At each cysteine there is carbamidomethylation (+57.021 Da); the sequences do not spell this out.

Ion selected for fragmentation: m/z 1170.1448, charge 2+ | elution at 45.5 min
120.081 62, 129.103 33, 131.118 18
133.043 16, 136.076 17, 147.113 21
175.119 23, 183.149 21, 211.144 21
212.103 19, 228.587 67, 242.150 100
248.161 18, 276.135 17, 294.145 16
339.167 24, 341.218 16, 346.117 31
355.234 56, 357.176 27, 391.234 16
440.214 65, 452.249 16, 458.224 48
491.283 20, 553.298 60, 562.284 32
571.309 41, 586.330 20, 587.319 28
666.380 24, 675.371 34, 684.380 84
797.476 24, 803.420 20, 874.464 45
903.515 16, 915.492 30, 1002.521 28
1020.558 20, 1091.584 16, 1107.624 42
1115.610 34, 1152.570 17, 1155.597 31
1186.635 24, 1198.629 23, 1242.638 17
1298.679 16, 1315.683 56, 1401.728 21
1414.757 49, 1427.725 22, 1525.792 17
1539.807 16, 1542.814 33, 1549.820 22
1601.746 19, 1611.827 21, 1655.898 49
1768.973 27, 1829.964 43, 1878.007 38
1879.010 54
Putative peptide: DIQTLILQVEALQAQLGEQTK
Estimated confidence: high
Alternatives: none
Explained intensity: 50%; Backbone bonds with an ion: 16 of 20; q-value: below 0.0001; Source protein: Coiled-coil domain-containing protein 77 (CCDC77, Q9BR77); Location: 217-237; Residues the ladder does not order: D1-Q3, G17-Q19
Peak annotations:
120.081 62 [?], 129.103 33 [y(1)-H2O], 131.118 18 [?]
133.043 16 [?], 136.076 17 [?], 147.113 21 [y(1)]
175.119 23 [?], 183.149 21 [?], 211.144 21 [?]
212.103 19 [?], 228.587 67 [?], 242.150 100 [int(IQ)]
248.161 18 [y(2)], 276.135 17 [?], 294.145 16 [?]
339.167 24 [b(3)-H2O], 341.218 16 [int(LQV)], 346.117 31 [?]
355.234 56 [int(ILQ)], 357.176 27 [b(3)], 391.234 16 [?]
440.214 65 [b(4)-H2O], 452.249 16 [?], 458.224 48 [b(4)]
491.283 20 [?], 553.298 60 [b(5)-H2O], 562.284 32 [y(5)]
571.309 41 [b(5)], 586.330 20 [?], 587.319 28 [?]
666.380 24 [b(6)-H2O], 675.371 34 [y(6)], 684.380 84 [?]
797.476 24 [b(7)], 803.420 20 [y(7)], 874.464 45 [y(8)]
903.515 16 [?], 915.492 30 [?], 1002.521 28 [y(9)]
1020.558 20 [?], 1091.584 16 [?], 1107.624 42 [?]
1115.610 34 [y(10)], 1152.570 17 [?], 1155.597 31 [?]
1186.635 24 [y(11)], 1198.629 23 [?], 1242.638 17 [?]
1298.679 16 [?], 1315.683 56 [y(12)], 1401.728 21 [?]
1414.757 49 [y(13)], 1427.725 22 [?], 1525.792 17 [y(14)-NH3]
1539.807 16 [?], 1542.814 33 [y(14)], 1549.820 22 [?]
1601.746 19 [?], 1611.827 21 [?], 1655.898 49 [y(15)]
1768.973 27 [y(16)], 1829.964 43 [?], 1878.007 38 [?]
1879.010 54 [?]

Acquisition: Sample: Homo sapiens. The sample: material: stress granule immunoprecipitate; genotype: FUS wild type; treatment: anti-GFP pull-down (GFP-G3BP1); stress: sodium arsenite 0.5 mM. Cleavage enzyme: trypsin. Run on Orbitrap Exploris 480, fragmented with HCD.